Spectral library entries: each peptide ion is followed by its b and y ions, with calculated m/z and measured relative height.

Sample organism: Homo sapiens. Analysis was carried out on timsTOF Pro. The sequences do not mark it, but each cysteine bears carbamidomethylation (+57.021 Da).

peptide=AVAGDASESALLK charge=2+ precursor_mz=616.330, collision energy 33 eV
-----
242.15, 8 = b3
260.20, 7 = y2
299.17, 8 = b4
373.28, 9 = y3
414.20, 8 = b5
444.32, 29 = y4
531.35, 26 = y5
660.39, 32 = y6
747.42, 93 = y7
788.34, 7 = b9
818.46, 60 = y8
859.38, 7 = b10
933.49, 42 = y9
972.46, 9 = b11
990.51, 77 = y10
1061.55, 100 = y11
1160.62, 4 = y12
-----

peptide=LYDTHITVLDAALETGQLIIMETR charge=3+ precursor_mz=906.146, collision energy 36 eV
-----
277.15, 70 = b2
405.21, 52 = y3
536.25, 73 = y4
621.82, 50 = b11++
649.33, 86 = y5
657.34, 56 = b12++
743.37, 41 = b6
762.42, 83 = y6
773.42, 79 = y14++
778.40, 88 = b14++
828.93, 52 = b15++
844.42, 57 = b7
857.44, 61 = b16++
875.50, 41 = y7
921.47, 59 = b17++
943.49, 100 = b8
978.01, 86 = b18++
1003.56, 58 = y8
1034.55, 32 = b19++
1060.58, 67 = y9
1091.09, 46 = b20++
1161.63, 37 = y10
1171.60, 53 = b10
1220.64, 53 = y22++
1242.64, 81 = b11
1290.67, 43 = y11
1313.67, 12 = b12
-----

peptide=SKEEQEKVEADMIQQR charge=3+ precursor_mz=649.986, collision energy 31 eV
-----
272.66, 70 = y4++
431.24, 41 = y3
479.75, 62 = b8++
544.27, 38 = b9++
544.32, 54 = y4
602.28, 17 = b5
637.30, 44 = b11++
675.36, 37 = y5
702.82, 49 = b12++
731.32, 44 = b6
790.39, 61 = y6
859.42, 36 = b7
861.42, 48 = y7
866.91, 100 = y14++
990.47, 19 = y8
1089.54, 12 = y9
1158.56, 55 = b10
1217.63, 26 = y10
1273.59, 26 = b11
-----

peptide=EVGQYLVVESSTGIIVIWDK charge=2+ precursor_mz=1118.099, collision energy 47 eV
-----
448.22, 54 = y3
561.30, 49 = y4
577.26, 62 = b5
660.37, 38 = y5
690.35, 100 = b6
789.41, 52 = b7
886.54, 37 = y7
888.48, 77 = b8
1017.53, 56 = b9
1218.67, 49 = y11
1347.72, 34 = y12
1446.78, 28 = y13
1674.89, 28 = b16
-----

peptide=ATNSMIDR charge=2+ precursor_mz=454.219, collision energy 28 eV
-----
403.23, 73 = y3
534.27, 62 = y4
618.29, 26 = b6
621.30, 100 = y5
735.35, 35 = y6
836.39, 73 = y7
-----

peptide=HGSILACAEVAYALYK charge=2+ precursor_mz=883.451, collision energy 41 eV
-----
310.18, 44 = y2
395.20, 41 = b4
423.26, 59 = y3
494.30, 41 = y4
508.29, 100 = b5
579.32, 38 = b6
657.36, 39 = y5
728.40, 33 = y6
810.39, 22 = b8
827.47, 37 = y7
1027.55, 37 = y9
1038.50, 29 = b10
1109.54, 29 = b11
1187.58, 42 = y10
1258.61, 12 = y11
1272.60, 28 = b12
1343.64, 27 = b13
-----

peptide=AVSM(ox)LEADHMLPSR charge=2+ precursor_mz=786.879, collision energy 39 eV
-----
359.20, 42 = y3
472.29, 48 = y4
518.26, 43 = b5
603.33, 45 = y5
647.31, 14 = b6
740.39, 25 = y6
855.41, 29 = y7
926.45, 100 = y8
1055.49, 13 = y9
1168.58, 26 = y10
-----

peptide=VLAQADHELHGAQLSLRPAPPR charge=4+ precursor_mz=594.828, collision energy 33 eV
-----
272.17, 54 = y2
489.26, 43 = b9++
503.81, 74 = y9++
537.31, 76 = y5
586.30, 47 = b11++
598.32, 43 = b6
603.36, 99 = y11++
631.87, 55 = y12++
700.40, 86 = y13++
735.38, 38 = b7
756.94, 100 = y14++
806.50, 59 = y7
821.46, 45 = y15++
889.99, 59 = y16++
947.51, 81 = y17++
983.02, 55 = y18++
-----

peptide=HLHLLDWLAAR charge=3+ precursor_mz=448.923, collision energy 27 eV
-----
251.15, 75 = b2
317.19, 56 = y3
365.21, 63 = b6++
388.21, 100 = b3
430.28, 93 = y4
501.29, 23 = b4
616.36, 55 = y5
729.40, 57 = b6
731.38, 25 = y6
844.47, 34 = y7
957.55, 40 = y8
-----

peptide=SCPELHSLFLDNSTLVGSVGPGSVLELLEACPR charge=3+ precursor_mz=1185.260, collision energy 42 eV
-----
432.20, 43 = y3
632.28, 100 = y5
749.39, 73 = y14++
811.34, 69 = b7
857.91, 72 = b15++
924.42, 51 = b8
987.49, 54 = y8
1029.00, 68 = b19++
1134.55, 85 = b22++
1178.07, 97 = b23++
1185.60, 81 = y23++
1372.22, 38 = y26++
1405.21, 57 = b27++
1497.77, 54 = y14
1596.84, 15 = y15
-----

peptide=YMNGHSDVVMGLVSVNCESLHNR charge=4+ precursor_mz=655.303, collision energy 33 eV
-----
426.22, 56 = y3
458.21, 84 = y7++
515.23, 87 = y8++
539.30, 47 = y4
608.28, 100 = y10++
626.34, 53 = y5
657.81, 74 = y11++
702.33, 76 = b13++
742.87, 7 = y13++
755.38, 41 = y6
808.39, 81 = y14++
915.41, 82 = y7
1029.45, 17 = y8
1128.52, 79 = y9
1215.55, 21 = y10
-----

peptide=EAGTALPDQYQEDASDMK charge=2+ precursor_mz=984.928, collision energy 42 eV
-----
430.19, 56 = b5
543.28, 72 = b6
551.25, 95 = y5
795.32, 76 = y7
923.38, 100 = y8
1046.48, 36 = b10
1086.44, 21 = y9
1214.50, 74 = y10
1426.58, 66 = y12
1539.66, 27 = y13
-----

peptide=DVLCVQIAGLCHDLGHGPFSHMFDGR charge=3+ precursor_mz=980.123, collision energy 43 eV
-----
232.14, 63 = y2
313.14, 81 = y5++
328.19, 56 = b3
587.29, 48 = b5
672.80, 66 = y12++
762.34, 43 = y6
828.43, 41 = b7
849.37, 70 = y7
899.47, 100 = b8
1020.45, 40 = y18++
1055.97, 42 = y19++
1069.57, 7 = b10
1112.51, 37 = y20++
1150.51, 36 = y10
1223.07, 52 = b22++
1226.08, 28 = y22++
1306.09, 13 = y23++
1362.63, 75 = y24++
1457.67, 23 = y13
-----

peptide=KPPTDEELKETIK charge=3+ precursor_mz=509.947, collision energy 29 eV
-----
366.24, 100 = y6++
490.29, 16 = y4
552.79, 77 = y9++
603.32, 7 = y10++
618.38, 51 = y5
651.84, 62 = y11++
668.33, 90 = b6
691.36, 57 = b12++
731.47, 56 = y6
797.37, 46 = b7
910.45, 29 = b8
989.55, 39 = y8
1104.58, 38 = y9
1205.63, 33 = y10
-----